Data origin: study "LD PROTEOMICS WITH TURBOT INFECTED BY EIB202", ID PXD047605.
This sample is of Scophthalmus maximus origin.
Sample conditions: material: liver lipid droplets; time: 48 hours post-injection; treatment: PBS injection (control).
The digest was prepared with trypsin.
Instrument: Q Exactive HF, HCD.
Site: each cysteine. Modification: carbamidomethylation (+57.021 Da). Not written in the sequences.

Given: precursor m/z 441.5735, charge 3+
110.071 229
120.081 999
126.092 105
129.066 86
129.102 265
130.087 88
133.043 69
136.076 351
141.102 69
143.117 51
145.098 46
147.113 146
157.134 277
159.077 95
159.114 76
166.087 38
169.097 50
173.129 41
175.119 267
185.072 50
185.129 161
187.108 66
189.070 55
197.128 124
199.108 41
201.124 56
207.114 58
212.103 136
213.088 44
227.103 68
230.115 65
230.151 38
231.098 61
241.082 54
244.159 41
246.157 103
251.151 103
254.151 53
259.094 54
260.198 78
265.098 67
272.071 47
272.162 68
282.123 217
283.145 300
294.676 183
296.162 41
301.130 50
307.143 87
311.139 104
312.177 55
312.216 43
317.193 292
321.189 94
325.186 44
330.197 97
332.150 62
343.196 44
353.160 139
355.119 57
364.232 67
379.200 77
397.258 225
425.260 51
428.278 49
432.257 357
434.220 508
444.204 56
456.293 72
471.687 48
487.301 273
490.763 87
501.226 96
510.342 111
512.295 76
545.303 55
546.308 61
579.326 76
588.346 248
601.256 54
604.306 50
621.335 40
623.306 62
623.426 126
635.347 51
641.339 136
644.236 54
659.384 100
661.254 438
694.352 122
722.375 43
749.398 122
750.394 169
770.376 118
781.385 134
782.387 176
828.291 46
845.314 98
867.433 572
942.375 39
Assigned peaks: y1 +R at 175.119, y2 +H at 312.177, y3 +L at 425.260, y4 +S at 512.295, y5 +E at 641.339, y6 +E at 770.376, y7 +P at 867.433, y7(2+) at 434.220, y8(2+) +L at 490.763, b2 +LA at 185.129, b3 +S at 272.162, b4 +A at 343.196, b3-H2O at 254.151, b4-H2O at 325.186, a2 at 157.134, ASA-H2O internal at 212.103, ASA internal at 230.115, H immonium at 110.071
Peptide call: LASALPEESLHR (confidence 0.99)
PTMs: none
Mass error: -0.3 ppm
Backbone bonds with an ion: 10 of 11
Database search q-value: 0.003
Cleavage: one end was not made by the enzyme